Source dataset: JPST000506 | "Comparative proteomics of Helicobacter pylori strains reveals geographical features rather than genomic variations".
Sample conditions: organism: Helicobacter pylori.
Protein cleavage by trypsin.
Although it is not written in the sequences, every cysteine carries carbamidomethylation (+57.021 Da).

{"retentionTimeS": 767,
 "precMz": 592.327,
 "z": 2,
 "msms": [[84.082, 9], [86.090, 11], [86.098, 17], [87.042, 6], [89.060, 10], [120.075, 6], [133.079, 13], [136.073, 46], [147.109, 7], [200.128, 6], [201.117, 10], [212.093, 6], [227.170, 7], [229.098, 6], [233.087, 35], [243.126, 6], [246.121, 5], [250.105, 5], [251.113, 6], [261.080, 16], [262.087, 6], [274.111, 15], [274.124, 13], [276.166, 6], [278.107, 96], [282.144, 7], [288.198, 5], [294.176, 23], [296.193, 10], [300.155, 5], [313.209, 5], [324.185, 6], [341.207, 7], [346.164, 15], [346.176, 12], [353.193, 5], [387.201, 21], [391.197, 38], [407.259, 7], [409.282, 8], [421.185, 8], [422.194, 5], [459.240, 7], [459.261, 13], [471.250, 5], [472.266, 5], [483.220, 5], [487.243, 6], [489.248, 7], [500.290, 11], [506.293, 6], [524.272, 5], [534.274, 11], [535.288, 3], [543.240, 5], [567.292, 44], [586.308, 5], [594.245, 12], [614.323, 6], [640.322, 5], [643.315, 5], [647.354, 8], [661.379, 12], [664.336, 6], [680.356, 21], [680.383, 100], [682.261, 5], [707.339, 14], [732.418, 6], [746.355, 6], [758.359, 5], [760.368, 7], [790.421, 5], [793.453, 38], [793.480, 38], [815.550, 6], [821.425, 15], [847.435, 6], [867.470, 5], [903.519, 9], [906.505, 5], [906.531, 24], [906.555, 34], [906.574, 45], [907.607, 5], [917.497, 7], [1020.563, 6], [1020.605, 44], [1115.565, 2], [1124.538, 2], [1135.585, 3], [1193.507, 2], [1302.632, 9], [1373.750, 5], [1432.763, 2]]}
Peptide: YNLLLCLFK
Posterior probability: 99%
Calculated monoisotopic mass: 1182.6471 Da
Intensity explained: 51%
Cleavages seen: 8 of 8
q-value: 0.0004
Measured neutral mass: 1182.639 Da
Residues the ladder does not order: none
Explained peaks: 680.383 is y(5) | 278.107 is b(2) | 136.073 is Y immonium | 567.292 is y(4) | 1020.605 is y(8) | 391.197 is b(3) | 793.453 is y(6) | 906.555 is y(7) | 294.176 is y(2) | 387.201 is internal LLC | 86.098 is L/I immonium | 261.080 is b(2)-NH3 | 274.124 is internal LC | 500.290 is internal LLLC | 534.274 is internal LCLF | 84.082 is K-NH3 immonium | 421.185 is internal CLF | 227.170 is internal LL | 760.368 is b(6)-NH3 | 147.109 is y(1) | 407.259 is y(3) | 262.087 is b(2)-NH3 isotope | 1020.563 is b(8)-NH3 | 276.166 is y(2)-H2O | 487.243 is b(4)-NH3 | 246.121 is internal LC-CO